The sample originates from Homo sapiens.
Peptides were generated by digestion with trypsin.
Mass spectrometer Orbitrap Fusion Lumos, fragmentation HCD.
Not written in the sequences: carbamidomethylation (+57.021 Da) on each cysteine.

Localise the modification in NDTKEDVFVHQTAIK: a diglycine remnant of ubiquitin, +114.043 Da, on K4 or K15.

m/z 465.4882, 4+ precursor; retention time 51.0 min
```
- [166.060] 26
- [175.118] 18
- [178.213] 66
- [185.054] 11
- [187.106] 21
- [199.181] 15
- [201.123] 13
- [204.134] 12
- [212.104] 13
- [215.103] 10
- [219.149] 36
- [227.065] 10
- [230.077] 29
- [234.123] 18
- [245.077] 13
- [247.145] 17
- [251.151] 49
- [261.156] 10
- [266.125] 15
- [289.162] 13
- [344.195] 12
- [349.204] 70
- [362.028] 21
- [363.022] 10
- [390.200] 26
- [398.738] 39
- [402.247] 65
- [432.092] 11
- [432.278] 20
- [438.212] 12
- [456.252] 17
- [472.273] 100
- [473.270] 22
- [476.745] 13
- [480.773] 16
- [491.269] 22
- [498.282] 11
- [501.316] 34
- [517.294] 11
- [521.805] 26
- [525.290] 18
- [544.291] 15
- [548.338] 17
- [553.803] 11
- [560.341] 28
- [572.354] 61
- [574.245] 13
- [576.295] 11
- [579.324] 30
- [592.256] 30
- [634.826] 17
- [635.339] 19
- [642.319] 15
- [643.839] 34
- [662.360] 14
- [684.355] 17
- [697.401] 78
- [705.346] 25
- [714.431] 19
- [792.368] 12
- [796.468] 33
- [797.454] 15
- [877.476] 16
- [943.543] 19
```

A modification at K4 accounts for y6^2+ at 349.204, y8^2+ at 472.273 and y6 at 697.401, whereas one at K15 does not. Localized to K4: NDTK[+114.0429]EDVFVHQTAIK.

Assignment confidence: 99%
Peaks accounted for:
- b2, 230.077
- y6^2+, 349.204
- y7^2+, 398.738
- y4, 432.278
- HQTA internal, 438.212
- y8^2+, 472.273
- y9^2+, 521.805
- y5, 560.341
- y10^2+, 579.324
- y11^2+, 643.839
- y6, 697.401
- y7, 796.468
- y8, 943.543